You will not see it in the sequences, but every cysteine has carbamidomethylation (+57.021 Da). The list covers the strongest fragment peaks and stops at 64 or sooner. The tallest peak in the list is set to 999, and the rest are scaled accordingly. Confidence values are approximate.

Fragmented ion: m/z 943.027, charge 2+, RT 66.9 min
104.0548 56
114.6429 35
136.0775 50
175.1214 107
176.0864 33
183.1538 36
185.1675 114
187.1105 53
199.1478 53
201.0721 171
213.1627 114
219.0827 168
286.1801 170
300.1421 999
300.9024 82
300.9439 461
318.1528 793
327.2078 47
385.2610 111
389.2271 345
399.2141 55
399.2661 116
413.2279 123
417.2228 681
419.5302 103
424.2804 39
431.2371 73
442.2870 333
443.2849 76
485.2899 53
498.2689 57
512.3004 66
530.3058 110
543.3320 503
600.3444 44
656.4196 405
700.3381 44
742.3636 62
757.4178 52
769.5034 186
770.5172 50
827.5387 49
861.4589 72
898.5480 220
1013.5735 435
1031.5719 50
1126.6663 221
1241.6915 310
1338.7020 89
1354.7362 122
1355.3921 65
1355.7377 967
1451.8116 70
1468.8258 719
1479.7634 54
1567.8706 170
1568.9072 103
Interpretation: MSVVINDLN(+0.98)EIITGPLR
Match probability: 99%
Modifications: deamidation on N9
Elemental formula: C82H141N21O27S
Intensity explained: 80%
Backbone bonds with an ion: 14 of 16
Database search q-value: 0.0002
Organism: Brochothrix thermosphacta
Measured neutral mass: 1884.039 Da
Order not fixed by the main ion series: M1-S2, P15-L16
Fragment matches:
104.0548 56 immonium M
114.6429 35 unknown
136.0775 50 unknown
175.1214 107 y1+
176.0864 33 unknown
183.1538 36 unknown
185.1675 114 internal-VI-CO
187.1105 53 internal-SV
199.1478 53 internal-VV
201.0721 171 b2-H2O+
213.1627 114 internal-VI
219.0827 168 b2+
286.1801 170 internal-SVV
300.1421 999 b3-H2O+
300.9024 82 unknown
300.9439 461 unknown
318.1528 793 b3+
327.2078 47 internal-VIN
385.2610 111 y3+
389.2271 345 a4+
399.2141 55 b4-H2O+
399.2661 116 internal-SVVI
413.2279 123 unknown
417.2228 681 b4+
419.5302 103 unknown
424.2804 39 unknown
431.2371 73 unknown
442.2870 333 y4+
443.2849 76 unknown
485.2899 53 unknown
498.2689 57 unknown
512.3004 66 b5-H2O+
530.3058 110 b5+
543.3320 503 y5+
600.3444 44 unknown
656.4196 405 y6+
700.3381 44 unknown
742.3636 62 unknown
757.4178 52 unknown
769.5034 186 y7+
770.5172 50 unknown
827.5387 49 unknown
861.4589 72 unknown
898.5480 220 y8+
1013.5735 435 y9+
1031.5719 50 unknown
1126.6663 221 y10+
1241.6915 310 y11+
1338.7020 89 y12-NH3+
1354.7362 122 unknown
1355.3921 65 unknown
1355.7377 967 y12+
1451.8116 70 unknown
1468.8258 719 y13+
1479.7634 54 unknown
1567.8706 170 unknown
1568.9072 103 unknown

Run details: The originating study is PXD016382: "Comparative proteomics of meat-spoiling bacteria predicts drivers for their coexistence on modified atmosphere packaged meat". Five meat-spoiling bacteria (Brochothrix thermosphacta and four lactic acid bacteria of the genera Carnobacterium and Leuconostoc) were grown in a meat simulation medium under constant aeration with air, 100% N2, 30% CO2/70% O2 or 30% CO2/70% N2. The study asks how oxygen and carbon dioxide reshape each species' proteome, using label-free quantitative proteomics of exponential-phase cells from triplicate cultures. Conditions of this sample: material: bacterial cells; medium: meat simulation medium; time: exponential growth phase. Proteolytic enzyme: trypsin. Measured on Q Exactive HF-X (HCD).